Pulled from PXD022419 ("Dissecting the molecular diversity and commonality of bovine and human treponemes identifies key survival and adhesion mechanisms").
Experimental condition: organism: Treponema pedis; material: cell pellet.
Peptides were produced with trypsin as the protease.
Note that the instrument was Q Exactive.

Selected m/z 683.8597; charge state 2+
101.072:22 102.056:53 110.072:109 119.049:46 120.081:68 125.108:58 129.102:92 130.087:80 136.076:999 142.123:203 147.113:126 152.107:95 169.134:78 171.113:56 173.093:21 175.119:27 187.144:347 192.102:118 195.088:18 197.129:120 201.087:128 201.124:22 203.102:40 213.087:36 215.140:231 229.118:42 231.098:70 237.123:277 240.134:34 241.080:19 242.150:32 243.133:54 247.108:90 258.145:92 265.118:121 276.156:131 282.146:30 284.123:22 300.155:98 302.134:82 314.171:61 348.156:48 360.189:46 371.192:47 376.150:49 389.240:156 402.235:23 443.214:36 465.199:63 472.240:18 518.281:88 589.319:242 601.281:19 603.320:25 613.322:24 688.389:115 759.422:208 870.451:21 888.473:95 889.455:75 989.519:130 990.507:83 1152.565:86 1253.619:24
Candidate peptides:
1) LTYTEAVAELEK: confident
Error: +1.5 ppm; Bonds covered: 11 of 11; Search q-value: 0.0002; Order not shown by the fragments: none
Peak annotations:
101.072 22 ?
102.056 53 immonium E
110.072 109 ?
119.049 46 ?
120.081 68 ?
125.108 58 ?
129.102 92 y1-H2O
130.087 80 y1-NH3
136.076 999 immonium Y
142.123 203 ?
147.113 126 y1
152.107 95 ?
169.134 78 ?
171.113 56 AV internal
173.093 21 EA-CO internal
175.119 27 ?
187.144 347 a2
192.102 118 ?
195.088 18 ?
197.129 120 b2-H2O
201.087 128 EA internal
201.124 22 ?
203.102 40 TE-CO internal
213.087 36 TE-H2O internal
215.140 231 b2
229.118 42 ?
231.098 70 TE internal
237.123 277 TY-CO internal
240.134 34 ?
241.080 19 ?
242.150 32 AVA internal
243.133 54 EL internal
247.108 90 TY-H2O internal
258.145 92 y2-H2O
265.118 121 TY internal
276.156 131 y2
282.146 30 EAV-H2O internal
284.123 22 TEA-H2O internal
300.155 98 EAV internal
302.134 82 TEA internal
314.171 61 AEL internal
348.156 48 ?
360.189 46 b3-H2O
371.192 47 EAVA internal
376.150 49 ?
389.240 156 y3
402.235 23 ?
443.214 36 AELE internal
465.199 63 YTEA internal
472.240 18 ?
518.281 88 y4
589.319 242 y5
601.281 19 ?
603.320 25 ?
613.322 24 ?
688.389 115 y6
759.422 208 y7
870.451 21 y8-H2O
888.473 95 y8
889.455 75 ?
989.519 130 y9
990.507 83 ?
1152.565 86 y10
1253.619 24 y11